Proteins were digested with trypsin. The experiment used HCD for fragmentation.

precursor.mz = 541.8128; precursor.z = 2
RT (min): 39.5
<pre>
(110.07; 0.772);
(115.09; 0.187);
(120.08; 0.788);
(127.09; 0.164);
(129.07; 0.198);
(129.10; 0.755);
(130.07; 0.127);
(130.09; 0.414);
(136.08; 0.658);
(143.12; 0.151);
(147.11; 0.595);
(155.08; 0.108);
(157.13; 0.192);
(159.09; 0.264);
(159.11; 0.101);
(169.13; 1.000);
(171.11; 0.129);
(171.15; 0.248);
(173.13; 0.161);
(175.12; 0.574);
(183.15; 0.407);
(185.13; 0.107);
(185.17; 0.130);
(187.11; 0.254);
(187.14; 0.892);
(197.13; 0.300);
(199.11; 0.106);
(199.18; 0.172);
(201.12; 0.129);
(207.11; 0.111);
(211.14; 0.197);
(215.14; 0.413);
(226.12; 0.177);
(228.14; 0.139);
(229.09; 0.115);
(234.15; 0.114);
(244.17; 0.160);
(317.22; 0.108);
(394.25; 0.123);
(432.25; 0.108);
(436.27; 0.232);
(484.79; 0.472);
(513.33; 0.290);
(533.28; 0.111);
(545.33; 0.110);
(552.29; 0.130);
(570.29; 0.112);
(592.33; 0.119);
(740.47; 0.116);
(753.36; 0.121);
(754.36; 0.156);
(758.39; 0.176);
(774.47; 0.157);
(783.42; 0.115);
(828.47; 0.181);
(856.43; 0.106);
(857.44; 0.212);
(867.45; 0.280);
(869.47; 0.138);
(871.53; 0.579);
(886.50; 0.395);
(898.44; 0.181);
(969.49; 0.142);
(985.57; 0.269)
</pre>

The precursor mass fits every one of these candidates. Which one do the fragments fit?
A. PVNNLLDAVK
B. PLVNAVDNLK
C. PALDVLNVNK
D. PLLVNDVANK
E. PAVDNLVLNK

PVNNLLDAVK, labeled A. b and y ion matches: 7 for A, 3 for B, 2 for C, 3 for D and 2 for E.

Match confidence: 99%
Assignments:
147.11 y(1)+
317.22 y(3)+
432.25 y(4)+
545.33 y(5)+
886.50 y(8)+
985.57 y(9)+
197.13 b(2)+
129.10 y(1)-H2O+
130.09 y(1)-NH3+
869.47 y(8)-NH3+
169.13 a(2)+